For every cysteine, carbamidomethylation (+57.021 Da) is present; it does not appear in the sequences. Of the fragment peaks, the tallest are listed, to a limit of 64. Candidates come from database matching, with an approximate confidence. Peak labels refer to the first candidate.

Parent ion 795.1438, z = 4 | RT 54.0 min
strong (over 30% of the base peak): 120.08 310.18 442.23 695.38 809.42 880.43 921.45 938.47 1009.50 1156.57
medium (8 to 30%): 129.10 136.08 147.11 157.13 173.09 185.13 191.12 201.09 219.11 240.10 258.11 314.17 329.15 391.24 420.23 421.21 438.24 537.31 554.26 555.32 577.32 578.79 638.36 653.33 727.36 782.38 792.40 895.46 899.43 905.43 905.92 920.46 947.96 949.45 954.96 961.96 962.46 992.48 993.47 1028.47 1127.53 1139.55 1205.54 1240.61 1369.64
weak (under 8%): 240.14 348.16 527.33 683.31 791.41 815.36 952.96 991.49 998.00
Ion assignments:
- 147.11: y1 +K
- 310.18: y2 +Y
- 438.24: y3 +Q
- 537.31: y4 +V
- 638.36: y5 +T
- 695.38: y6 +G
- 809.42: y7 +N
- 938.47: y8 +E
- 1009.50: y9 +A
- 1156.57: y10 +F
- 578.79: y10^2
- 185.13: b2 +IA
- 314.17: b3 +E
- 442.23: b4 +Q
- 555.32: b5 +L
- 727.36: b7 +GD
- 899.43: b9 +GD
- 1028.47: b10 +E
- 1127.53: b11 +V
- 1240.61: b12 +I
- 880.43: b16^2
- 961.96: b17^2 +Y
- 129.10: y1-H2O
- 420.23: y3-H2O
- 421.21: y3-NH3
- 791.41: y7-H2O
- 792.40: y7-NH3
- 920.46: y8-H2O
- 921.45: y8-NH3
- 991.49: y9-H2O
- 992.48: y9-NH3
- 1139.55: y10-NH3
- 952.96: b17-H2O^2
- 157.13: a2
- 527.33: a5
- 173.09: internal AE-CO
- 191.12: internal FA-CO
- 201.09: internal AE
- 219.11: internal FA
- 240.10: internal EQ-H2O
- 258.11: internal EQ
- 329.15: internal AEQ
- 348.16: internal FAE
- 554.26: internal KFDY
- 120.08: imm(F)
- 136.08: imm(Y)
- 962.46: b17^2 M+1
Rank 1: IAEQLGDGDEVIEKFDYVFAENGTVQYK
Estimated confidence: 0.99
Chemical formula: C143H213N33O49
Monoisotopic mass: 3176.5190 Da
Precursor mass error: +8.5 ppm
Organism: Homo sapiens
Measured neutral mass: 3176.546 Da
Residues whose order the peaks leave open: I1-A2, G6-D7, G8-D9, E13-D16

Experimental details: Material from Homo sapiens was analysed. Digestion protease: trypsin. Ion dissociation was performed by HCD.